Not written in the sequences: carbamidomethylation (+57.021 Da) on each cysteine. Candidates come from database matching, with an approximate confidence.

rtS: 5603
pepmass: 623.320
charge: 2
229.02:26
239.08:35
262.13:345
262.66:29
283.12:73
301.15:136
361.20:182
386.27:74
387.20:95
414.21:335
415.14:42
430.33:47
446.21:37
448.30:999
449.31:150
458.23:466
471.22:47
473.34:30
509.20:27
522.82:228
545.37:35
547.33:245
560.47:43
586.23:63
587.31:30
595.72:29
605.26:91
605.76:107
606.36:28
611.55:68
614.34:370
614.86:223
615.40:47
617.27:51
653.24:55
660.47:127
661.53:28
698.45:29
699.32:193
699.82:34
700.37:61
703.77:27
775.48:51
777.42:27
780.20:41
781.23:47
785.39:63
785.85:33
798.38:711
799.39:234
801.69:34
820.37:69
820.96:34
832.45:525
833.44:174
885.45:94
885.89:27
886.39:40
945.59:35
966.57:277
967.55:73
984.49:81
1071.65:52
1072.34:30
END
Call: (fo)-TGNLGDLVSVSR (prob. 90%)
Chemical formula: C51H88N16O20
Monoisotopic mass: 1244.6361 Da
Share of listed intensity explained: 71%
Cleavages seen: 9 of 11
Species: Prymnesium parvum
Neutral mass: 1244.625 Da
Residues the ladder does not order: T1-N3
Matched peaks: {"y2": 262.13, "y3": 361.20, "y4": 448.30, "y5": 547.33, "y6": 660.47, "y7": 775.48, "y8": 832.45, "y9": 945.59, "y9++": 473.34, "b3": 301.15, "b4": 414.21, "b5": 471.22, "b6": 586.23, "b7": 699.32, "b8": 798.38, "b9": 885.45, "b10": 984.49, "b11": 1071.65, "y4-H2O": 430.33, "b3-H2O": 283.12, "b10-H2O": 966.57, "a4": 386.27, "p-H2O++": 614.34, "b4 M+1": 415.14, "y4 M+1": 449.31, "b6 M+1": 587.31, "y6 M+1": 661.53, "b8 M+1": 799.39, "y8 M+1": 833.44}

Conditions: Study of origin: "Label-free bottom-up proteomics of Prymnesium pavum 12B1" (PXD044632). Derived from Prymnesium parvum. The digestion used trypsin. Setup: Orbitrap Fusion, CID. Fragments were measured at unit resolution, so match them within 0.5 m/z.